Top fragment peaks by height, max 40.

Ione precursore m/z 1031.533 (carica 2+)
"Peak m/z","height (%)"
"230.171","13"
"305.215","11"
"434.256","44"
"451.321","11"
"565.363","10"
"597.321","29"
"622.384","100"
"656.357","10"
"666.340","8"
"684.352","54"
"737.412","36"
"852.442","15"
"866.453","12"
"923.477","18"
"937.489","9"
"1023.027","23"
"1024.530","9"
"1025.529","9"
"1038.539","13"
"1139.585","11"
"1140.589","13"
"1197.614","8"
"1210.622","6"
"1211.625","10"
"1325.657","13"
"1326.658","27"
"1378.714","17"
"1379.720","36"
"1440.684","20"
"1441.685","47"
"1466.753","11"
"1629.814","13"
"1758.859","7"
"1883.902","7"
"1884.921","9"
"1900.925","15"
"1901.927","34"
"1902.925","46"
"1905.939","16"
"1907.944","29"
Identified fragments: 451.321 [y_1 +K[TMTpro]]; 565.363 [y_3 +GG]; 622.384 [y_4 +G]; 737.412 [y_5 +N[Deamidated]]; 866.453 [y_6 +E]; 937.489 [y_7 +A]; 1038.539 [y_8 +T]; 1139.585 [y_9 +T]; 1210.622 [y_10 +A]; 1378.714 [y_12 +PA]; 434.256 [b_1 +[TMTpro]-E]; 597.321 [b_2 +Y]; 684.352 [b_3 +S]; 852.442 [b_5 +PA]; 923.477 [b_6 +A]; 1024.530 [b_7 +T]; 1325.657 [b_10 +TAE]; 1440.684 [b_11 +N[Deamidated]]; 666.340 [b_3-H2O]; 656.357 [a_3]; 1023.027 [precursor-NH3++]; 305.215 [cleaved tag]; 1025.529 [b_7 13C]; 1140.589 [y_9 13C]
Assignment: [TMTpro]-EYSPAATTAEN[Deamidated]GGGK[TMTpro] [99%]
Calculated monoisotopic mass: 2061.0512 Da; Cleavages seen: 12 of 14; Neutral mass: 2061.051 Da; Residues the ladder does not order: P4-A5

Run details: The sample analysed here came from Mus musculus. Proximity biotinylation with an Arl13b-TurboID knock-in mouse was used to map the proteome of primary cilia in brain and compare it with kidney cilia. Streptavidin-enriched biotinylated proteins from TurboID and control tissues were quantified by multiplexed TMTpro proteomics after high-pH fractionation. Experimental condition: extract: streptavidin-enriched biotinylated proteins; fraction: fraction 3. Digestion protease: trypsin. Fragmentation was done with HCD.